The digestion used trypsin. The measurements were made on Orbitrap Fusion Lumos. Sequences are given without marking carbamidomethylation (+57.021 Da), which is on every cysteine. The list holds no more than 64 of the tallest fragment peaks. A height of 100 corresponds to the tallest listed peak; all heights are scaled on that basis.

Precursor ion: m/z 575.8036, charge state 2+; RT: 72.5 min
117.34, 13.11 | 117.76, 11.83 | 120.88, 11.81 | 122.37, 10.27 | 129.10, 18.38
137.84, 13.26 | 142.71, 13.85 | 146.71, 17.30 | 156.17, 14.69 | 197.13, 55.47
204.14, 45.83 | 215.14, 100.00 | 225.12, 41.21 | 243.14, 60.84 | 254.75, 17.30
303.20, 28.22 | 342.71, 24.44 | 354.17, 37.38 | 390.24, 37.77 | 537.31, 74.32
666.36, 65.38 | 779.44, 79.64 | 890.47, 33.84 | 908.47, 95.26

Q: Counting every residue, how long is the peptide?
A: Residue count: 10.

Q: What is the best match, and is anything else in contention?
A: ELELEFSVGK
Probability correct: 99%
Runners-up: none

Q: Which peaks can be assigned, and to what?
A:
* 215.14 = a2
* 908.47 = y8
* 779.44 = y7
* 537.31 = y5
* 666.36 = y6
* 243.14 = b2
* 204.14 = y2
* 225.12 = b2-H2O
* 390.24 = y4
* 354.17 = b3-H2O
* 890.47 = y8-H2O
* 303.20 = y3
* 129.10 = y1-H2O